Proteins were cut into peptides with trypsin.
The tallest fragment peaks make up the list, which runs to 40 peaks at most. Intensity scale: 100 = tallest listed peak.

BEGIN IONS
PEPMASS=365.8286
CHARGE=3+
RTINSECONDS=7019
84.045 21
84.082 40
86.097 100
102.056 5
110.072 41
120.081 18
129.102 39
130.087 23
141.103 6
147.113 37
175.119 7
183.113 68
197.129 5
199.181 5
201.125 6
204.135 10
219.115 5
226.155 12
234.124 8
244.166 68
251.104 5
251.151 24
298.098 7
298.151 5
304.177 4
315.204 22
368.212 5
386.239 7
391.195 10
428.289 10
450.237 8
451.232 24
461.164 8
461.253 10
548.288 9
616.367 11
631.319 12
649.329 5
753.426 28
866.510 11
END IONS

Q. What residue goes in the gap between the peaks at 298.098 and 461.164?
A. The residue mass of tyrosine (Y) is 163.063, which matches the gap of 163.066.

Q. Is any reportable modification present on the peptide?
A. Yes. Mods: carbamidomethylation on C1.

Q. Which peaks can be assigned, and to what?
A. 175.12 = y1, 391.20 = y3, 298.10 = b2, 461.16 = b3, 84.05 = E-18 immonium, 86.10 = L/I immonium, 102.06 = E immonium, 110.07 = H immonium

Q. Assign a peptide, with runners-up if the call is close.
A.
  C(+57.02)HYLMSER (prob. 0.85)
Probable co-eluting peptide: EVIHSTLAPK/3 at m/z 365.55, with 147.11 = y1, 244.17 = y2, 315.20 = y3, 428.29 = y4, 616.37 = y6, 753.43 = y7, 866.51 = y8